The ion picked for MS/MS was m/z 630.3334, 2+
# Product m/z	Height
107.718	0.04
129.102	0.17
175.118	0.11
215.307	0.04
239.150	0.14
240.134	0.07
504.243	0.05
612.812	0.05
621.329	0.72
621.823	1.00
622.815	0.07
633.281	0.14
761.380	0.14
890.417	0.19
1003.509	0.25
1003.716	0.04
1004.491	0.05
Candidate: QKLEKEEAER
How sure: 0.99
Intensity explained: 86% | Cleavages seen: 6 of 9 | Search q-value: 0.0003
Fragment ions: 175.118 y1; 504.243 y4; 633.281 y5; 761.380 y6; 890.417 y7; 1003.509 y8; 239.150 b2-H2O; 240.134 b2-NH3; 621.329 p-H2O²⁺; 621.823 p-NH3²⁺

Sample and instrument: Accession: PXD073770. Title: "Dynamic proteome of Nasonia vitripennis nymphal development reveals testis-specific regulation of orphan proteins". The sample analysed here came from Nasonia vitripennis. Protein digestion was performed with trypsin. The instrument in this experiment was Q Exactive HF.